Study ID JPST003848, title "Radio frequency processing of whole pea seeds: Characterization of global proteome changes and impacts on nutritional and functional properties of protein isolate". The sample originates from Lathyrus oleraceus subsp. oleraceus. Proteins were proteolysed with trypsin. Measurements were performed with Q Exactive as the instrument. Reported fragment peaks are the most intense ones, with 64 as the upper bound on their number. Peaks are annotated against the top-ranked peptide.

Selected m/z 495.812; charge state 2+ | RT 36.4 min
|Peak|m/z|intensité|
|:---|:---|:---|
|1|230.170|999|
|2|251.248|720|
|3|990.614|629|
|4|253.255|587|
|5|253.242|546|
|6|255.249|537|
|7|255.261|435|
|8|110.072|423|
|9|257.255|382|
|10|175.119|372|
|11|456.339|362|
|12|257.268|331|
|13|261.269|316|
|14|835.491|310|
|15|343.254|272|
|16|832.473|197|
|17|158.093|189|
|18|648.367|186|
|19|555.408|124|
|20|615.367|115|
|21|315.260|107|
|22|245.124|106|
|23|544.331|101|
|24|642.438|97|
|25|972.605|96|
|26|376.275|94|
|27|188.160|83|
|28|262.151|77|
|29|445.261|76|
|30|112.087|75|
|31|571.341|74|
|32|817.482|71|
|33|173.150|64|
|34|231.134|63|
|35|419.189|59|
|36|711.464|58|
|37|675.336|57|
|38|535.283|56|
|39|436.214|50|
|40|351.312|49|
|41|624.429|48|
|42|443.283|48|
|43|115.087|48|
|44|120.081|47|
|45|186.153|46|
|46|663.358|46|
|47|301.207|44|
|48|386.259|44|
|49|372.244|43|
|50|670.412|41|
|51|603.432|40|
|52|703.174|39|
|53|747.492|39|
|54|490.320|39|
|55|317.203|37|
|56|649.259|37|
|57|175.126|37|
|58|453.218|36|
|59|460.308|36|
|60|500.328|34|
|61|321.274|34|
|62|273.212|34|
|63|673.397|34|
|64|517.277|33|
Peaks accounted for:
175.119 → y1 +R
262.151 → y2 +S
436.214 → y4 +SS
535.283 → y5 +V
648.367 → y6 +L
343.254 → b1 +[TMT6plex]-L
456.339 → b2 +L
555.408 → b3 +V
642.438 → b4 +S
158.093 → y1-NH3
245.124 → y2-NH3
419.189 → y4-NH3
517.277 → y5-H2O
624.429 → b4-H2O
711.464 → b5-H2O
315.260 → a1
990.614 → parent
112.087 → Imm-R-NH3
230.170 → cleaved tag
Top hit: [TMT6plex]-LLVSSSR (50%) or [TMT6plex]-ILVSSSR (50%)
Observed mass: 989.609 Da